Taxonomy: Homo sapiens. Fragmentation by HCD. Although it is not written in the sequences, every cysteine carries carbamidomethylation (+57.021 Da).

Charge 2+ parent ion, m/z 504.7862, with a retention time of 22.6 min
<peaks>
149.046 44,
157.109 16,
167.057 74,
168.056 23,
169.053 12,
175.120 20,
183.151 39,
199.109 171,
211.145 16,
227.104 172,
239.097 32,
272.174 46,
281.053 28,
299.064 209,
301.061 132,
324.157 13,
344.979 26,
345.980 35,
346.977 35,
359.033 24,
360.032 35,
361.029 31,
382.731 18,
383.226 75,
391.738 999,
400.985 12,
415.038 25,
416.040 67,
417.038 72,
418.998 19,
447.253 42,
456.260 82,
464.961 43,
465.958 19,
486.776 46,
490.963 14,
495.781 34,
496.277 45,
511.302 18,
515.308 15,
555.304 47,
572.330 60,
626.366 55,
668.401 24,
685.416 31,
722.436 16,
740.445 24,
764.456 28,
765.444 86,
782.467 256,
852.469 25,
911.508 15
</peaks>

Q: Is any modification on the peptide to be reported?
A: None to report.

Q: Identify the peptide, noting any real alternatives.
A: PEPLGSRPR
Assignment confidence: very high

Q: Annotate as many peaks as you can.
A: 157.11 [y1-H2O+]; 175.12 [y1+]; 183.15 [int(PL-CO)]; 199.11 [a2+]; 211.15 [int(PL)]; 227.10 [b2+]; 272.17 [y2+]; 324.16 [b3+]; 382.73 [y7-H2O++]; 383.23 [y7-NH3++]; 391.74 [y7++]; 447.25 [y8-H2O++]; 456.26 [y8++]; 495.78 [prec-H2O++]; 496.28 [prec-NH3++]; 511.30 [int(PLGSR)]; 515.31 [y4+]; 555.30 [y5-NH3+]; 572.33 [y5+]; 685.42 [y6+]; 764.46 [y7-H2O+]; 765.44 [y7-NH3+]; 782.47 [y7+]; 911.51 [y8+]

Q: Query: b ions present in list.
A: b2 and b3.